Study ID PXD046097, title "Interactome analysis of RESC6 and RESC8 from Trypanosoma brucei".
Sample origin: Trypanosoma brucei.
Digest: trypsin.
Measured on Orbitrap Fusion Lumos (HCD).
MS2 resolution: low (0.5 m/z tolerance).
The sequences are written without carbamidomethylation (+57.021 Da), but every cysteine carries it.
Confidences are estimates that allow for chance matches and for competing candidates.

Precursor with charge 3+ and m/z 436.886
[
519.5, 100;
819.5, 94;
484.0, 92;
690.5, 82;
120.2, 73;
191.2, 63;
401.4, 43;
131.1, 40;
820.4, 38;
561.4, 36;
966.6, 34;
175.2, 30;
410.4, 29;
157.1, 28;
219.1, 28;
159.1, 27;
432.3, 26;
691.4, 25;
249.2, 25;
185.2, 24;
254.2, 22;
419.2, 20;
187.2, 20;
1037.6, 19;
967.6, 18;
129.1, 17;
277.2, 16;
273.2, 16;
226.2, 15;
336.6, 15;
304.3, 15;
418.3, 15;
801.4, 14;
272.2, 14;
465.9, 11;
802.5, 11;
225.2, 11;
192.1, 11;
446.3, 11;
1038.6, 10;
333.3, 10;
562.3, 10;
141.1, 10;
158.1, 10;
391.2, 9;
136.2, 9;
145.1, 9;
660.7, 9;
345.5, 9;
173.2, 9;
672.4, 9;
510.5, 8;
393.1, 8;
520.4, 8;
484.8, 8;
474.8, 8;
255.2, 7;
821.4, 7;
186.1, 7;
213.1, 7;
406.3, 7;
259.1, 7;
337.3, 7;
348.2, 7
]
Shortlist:
  GTIAFEEEKER (99%)
PTMs: none; Molecular formula: C56H89N15O21; Calculated monoisotopic mass: 1307.6357 Da; Matched intensity: 67%; Species: Trypanosoma brucei
Ion assignments:
[
519.5, 100 (y8++);
819.5, 94 (y6);
484.0, 92 (y7++);
690.5, 82 (y5);
120.2, 73 (Imm-F);
191.2, 63 (?);
401.4, 43 (y6-H2O++);
131.1, 40 (a2);
820.4, 38 (y6 13C);
561.4, 36 (y4);
966.6, 34 (y7);
175.2, 30 (y1);
410.4, 29 (y6++);
157.1, 28 (y1-H2O);
219.1, 28 (?);
159.1, 27 (b2);
432.3, 26 (y3);
691.4, 25 (y5 13C);
249.2, 25 (?);
185.2, 24 (?);
254.2, 22 (b3-H2O);
419.2, 20 (?);
187.2, 20 (?);
1037.6, 19 (y8);
967.6, 18 (y7 13C);
129.1, 17 (?);
277.2, 16 (?);
273.2, 16 (?);
226.2, 15 (?);
336.6, 15 (?);
304.3, 15 (y2);
418.3, 15 (?);
801.4, 14 (y6-H2O);
272.2, 14 (b3);
465.9, 11 (?);
802.5, 11 (?);
225.2, 11 (?);
192.1, 11 (?);
446.3, 11 (?);
1038.6, 10 (y8 13C);
333.3, 10 (?);
562.3, 10 (y4 13C);
141.1, 10 (b2-H2O);
158.1, 10 (?);
391.2, 9 (?);
136.2, 9 (?);
145.1, 9 (?);
660.7, 9 (?);
345.5, 9 (?);
173.2, 9 (?);
672.4, 9 (y5-H2O);
510.5, 8 (y8-H2O++);
393.1, 8 (?);
520.4, 8 (?);
484.8, 8 (?);
474.8, 8 (y7-H2O++);
255.2, 7 (?);
821.4, 7 (?);
186.1, 7 (?);
213.1, 7 (?);
406.3, 7 (?);
259.1, 7 (?);
337.3, 7 (?);
348.2, 7 (?)
]